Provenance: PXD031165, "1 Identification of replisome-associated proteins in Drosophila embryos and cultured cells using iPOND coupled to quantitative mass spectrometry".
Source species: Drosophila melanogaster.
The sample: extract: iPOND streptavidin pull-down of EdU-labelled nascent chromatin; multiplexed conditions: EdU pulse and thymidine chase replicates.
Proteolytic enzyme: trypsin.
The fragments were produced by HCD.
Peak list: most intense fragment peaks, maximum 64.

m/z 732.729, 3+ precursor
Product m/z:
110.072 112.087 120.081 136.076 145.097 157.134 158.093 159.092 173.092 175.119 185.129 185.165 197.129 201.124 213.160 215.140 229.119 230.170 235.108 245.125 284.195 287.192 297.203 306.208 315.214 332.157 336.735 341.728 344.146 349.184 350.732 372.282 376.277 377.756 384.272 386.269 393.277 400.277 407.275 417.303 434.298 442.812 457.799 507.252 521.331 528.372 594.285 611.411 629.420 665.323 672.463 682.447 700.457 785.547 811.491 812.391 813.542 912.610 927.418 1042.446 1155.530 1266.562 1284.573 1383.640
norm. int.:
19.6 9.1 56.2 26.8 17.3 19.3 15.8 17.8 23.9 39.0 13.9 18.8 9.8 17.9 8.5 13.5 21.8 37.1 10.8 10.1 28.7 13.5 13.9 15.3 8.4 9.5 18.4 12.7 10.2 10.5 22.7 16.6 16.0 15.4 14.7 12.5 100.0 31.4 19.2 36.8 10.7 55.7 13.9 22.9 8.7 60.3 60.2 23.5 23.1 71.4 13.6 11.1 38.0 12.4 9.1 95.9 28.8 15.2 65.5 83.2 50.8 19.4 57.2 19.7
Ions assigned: y1 +R at 175.119; y3 +SS at 349.184; y5 +GT at 507.252; y6 +S at 594.285; y7 +A at 665.323; y8 +F at 812.391; y9 +D at 927.418; y10 +D at 1042.446; y11 +L at 1155.530; y12 +E at 1284.573; y13 +V at 1383.640; b3 +GLK[TMT6plex] at 528.372; b4 +T at 629.420; b4^2 at 315.214; b5 +A at 700.457; b5^2 at 350.732; b6 +L at 813.542; b6^2 at 407.275; b7 +V at 912.610; b8^2 +E at 521.331; y1-NH3 at 158.093; y2-NH3 at 245.125; y3-NH3 at 332.157; y12-H2O at 1266.562; b4-H2O at 611.411; b4-H2O^2 at 306.208; b5-H2O at 682.447; b5-H2O^2 at 341.728; a5 at 672.463; a6 at 785.547; internal-TA-CO at 145.097; internal-AL-CO at 157.134; internal-TA at 173.092; internal-AL at 185.129; internal-LV-CO at 185.165; internal-VE-CO at 201.124; internal-LV at 213.160; internal-VE at 229.119; internal-ALV at 284.195; internal-LDD at 344.146; imm R-NH3 at 112.087; imm F at 120.081; intact tag at 230.170
Proposed peptide: GLK[TMT6plex]TALVELDDFASGTSSR
Probability correct: 0.99
Modifications: a TMT 6/10/11-plex tag on K3
Bonds covered: 14 of 18
Organism: Drosophila melanogaster
Precursor neutral mass: 2195.165 Da